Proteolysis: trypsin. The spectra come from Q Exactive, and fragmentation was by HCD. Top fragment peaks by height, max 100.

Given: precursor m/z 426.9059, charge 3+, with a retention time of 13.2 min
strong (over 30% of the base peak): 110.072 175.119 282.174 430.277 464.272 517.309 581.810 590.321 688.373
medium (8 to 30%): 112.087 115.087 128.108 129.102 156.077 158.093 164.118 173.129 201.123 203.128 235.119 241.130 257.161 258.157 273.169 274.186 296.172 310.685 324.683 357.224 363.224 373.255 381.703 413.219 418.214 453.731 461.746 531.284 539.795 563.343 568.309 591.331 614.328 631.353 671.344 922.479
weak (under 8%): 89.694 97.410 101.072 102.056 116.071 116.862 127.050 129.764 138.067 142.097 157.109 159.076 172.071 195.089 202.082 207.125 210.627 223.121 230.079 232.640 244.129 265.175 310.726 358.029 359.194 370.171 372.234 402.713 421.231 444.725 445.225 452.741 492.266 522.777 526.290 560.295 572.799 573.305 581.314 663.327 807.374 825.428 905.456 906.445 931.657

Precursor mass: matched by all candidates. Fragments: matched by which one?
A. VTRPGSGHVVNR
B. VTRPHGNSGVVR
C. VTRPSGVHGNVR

Option: B; peptide: VTRPHGNSGVVR.

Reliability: near certain, 99%
Fragment ions: {"imm. H": 110.072, "imm. R-NH3": 112.087, "y1-H2O+": 157.109, "y1-NH3+": 158.093, "internal GN": 172.071, "a2+": 173.129, "y1+": 175.119, "internal HG": 195.089, "b2+": 201.123, "internal NS": 202.082, "internal PH-CO": 207.125, "internal PH": 235.119, "internal SGV": 244.129, "y2-NH3+": 257.161, "internal TR": 258.157, "y2+": 274.186, "b5++": 296.172, "b6++": 324.683, "b3+": 357.224, "y3+": 373.255, "b7++": 381.703, "y8++": 413.219, "precursor-NH3+++": 421.231, "y4+": 430.277, "b9-H2O++": 444.725, "b9-H2O++ isotope": 445.225, "y9-H2O++": 452.741, "b9++": 453.731, "y9++": 461.746, "internal TRPH": 492.266, "y5+": 517.309, "y10-NH3++": 531.284, "y10++": 539.795, "a5+": 563.343, "y11-H2O++": 581.314, "y11-NH3++": 581.810, "y11++": 590.321, "b5+": 591.331, "y6-NH3+": 614.328, "y6+": 631.353, "y7-NH3+": 671.344, "y7+": 688.373, "y8+": 825.428, "y9-NH3+": 905.456, "b9+": 906.445, "y9+": 922.479}